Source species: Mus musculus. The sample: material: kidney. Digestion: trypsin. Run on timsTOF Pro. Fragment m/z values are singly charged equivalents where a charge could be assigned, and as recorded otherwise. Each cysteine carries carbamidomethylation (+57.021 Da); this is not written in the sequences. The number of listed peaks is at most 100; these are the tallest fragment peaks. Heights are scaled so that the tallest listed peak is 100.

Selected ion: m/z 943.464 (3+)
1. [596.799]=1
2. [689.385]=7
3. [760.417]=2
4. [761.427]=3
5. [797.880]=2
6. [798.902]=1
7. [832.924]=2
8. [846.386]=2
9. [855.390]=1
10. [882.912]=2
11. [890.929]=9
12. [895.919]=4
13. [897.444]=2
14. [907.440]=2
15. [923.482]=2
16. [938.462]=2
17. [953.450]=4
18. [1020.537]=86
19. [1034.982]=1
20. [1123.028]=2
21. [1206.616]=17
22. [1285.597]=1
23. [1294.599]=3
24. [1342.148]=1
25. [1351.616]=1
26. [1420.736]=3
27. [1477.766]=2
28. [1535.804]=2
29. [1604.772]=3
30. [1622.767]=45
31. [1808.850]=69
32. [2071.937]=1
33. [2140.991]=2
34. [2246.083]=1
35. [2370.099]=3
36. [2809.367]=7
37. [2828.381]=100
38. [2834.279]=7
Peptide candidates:
1. GVEVTVGHEQEEGGK[hydroxyisobutyryl]WPYAGTAEAIK (0.40)
Peak assignments: y7 at 689.39; y8 at 760.42; b16-H2O 2+ at 895.92; y9 at 923.48; b17 2+ at 953.45; y10 at 1020.54; b18 2+ at 1034.98; y11 at 1206.62; b12 at 1294.60; b13 at 1351.62; y12 at 1420.74; y13 at 1477.77; b15-H2O at 1604.77; b15 at 1622.77; b16 at 1808.85; p at 2828.38